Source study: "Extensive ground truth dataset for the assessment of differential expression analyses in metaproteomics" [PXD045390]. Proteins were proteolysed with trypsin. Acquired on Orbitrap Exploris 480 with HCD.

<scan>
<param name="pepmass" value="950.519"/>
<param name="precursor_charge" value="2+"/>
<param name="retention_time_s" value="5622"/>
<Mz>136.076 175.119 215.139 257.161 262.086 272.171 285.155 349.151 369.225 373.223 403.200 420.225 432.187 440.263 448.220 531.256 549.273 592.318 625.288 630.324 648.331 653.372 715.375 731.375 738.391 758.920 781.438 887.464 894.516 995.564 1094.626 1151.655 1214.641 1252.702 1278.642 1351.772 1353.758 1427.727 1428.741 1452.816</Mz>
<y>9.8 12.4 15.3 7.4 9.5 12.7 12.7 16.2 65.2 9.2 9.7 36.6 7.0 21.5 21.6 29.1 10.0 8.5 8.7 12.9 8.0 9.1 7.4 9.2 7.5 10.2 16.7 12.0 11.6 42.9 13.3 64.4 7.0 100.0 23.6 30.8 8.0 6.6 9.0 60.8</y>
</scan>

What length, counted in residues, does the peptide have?
19 residues long.

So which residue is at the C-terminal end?
Arginine [R].

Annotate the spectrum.
- y1, 175.119
- y2, 272.171
- y3, 369.225
- y4, 440.263
- y6, 653.372
- y7, 781.438
- y8, 894.516
- y9, 995.564
- y10, 1094.626
- y11, 1151.655
- y12, 1252.702
- y13, 1351.772
- y14, 1452.816
- b4, 349.151
- b5, 448.220
- b6, 549.273
- b7, 648.331
- b6-H2O, 531.256
- b7-H2O, 630.324
- b8-H2O, 731.375
- b10-H2O, 887.464
- a5, 420.225
- int. TI, 215.139
- int. NVA, 285.155
- immonium Y, 136.076

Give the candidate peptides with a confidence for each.
#1 YGAGVTVTGVTIQNVAPPR - 0.99

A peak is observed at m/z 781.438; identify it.
The peak at m/z 781.438 is y7: the last 7 residues (QNVAPPR), charge 1+.